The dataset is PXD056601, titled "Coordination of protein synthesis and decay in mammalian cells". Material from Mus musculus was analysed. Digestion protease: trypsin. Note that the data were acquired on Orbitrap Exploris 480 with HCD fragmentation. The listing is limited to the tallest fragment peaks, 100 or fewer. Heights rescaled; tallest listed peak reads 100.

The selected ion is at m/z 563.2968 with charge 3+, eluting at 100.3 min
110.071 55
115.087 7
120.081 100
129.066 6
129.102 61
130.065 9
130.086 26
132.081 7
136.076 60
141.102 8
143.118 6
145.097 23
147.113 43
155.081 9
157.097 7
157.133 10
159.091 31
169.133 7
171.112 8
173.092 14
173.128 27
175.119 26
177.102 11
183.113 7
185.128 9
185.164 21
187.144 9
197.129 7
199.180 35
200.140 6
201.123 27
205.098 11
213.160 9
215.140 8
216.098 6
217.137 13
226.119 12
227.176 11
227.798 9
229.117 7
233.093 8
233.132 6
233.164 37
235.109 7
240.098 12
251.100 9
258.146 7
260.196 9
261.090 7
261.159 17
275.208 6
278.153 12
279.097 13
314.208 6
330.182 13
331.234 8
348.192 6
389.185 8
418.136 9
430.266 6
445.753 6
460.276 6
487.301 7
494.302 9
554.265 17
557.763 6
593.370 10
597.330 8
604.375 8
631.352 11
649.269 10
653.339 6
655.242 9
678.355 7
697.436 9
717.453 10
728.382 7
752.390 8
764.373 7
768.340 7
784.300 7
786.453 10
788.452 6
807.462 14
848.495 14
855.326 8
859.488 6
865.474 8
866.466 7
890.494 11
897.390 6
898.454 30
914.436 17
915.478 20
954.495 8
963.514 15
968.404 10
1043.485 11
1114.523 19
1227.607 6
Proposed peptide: IFSIIAEGEMHEAIK
Chance of being right: 99%
Monoisotopic mass: 1686.8651 Da; Error: +2.1 ppm
Assigned peaks:
* 147.11 = y1
* 260.20 = y2
* 331.23 = y3
* 460.28 = y4
* 597.33 = y5
* 728.38 = y6
* 914.44 = y8
* 1043.49 = y9
* 1114.52 = y10
* 557.76 = y10^2
* 1227.61 = y11
* 261.16 = b2
* 348.19 = b3
* 129.10 = y1-H2O
* 130.09 = y1-NH3
* 314.21 = y3-NH3
* 330.18 = b3-H2O
* 233.16 = a2
* 110.07 = imm. H
* 120.08 = imm. F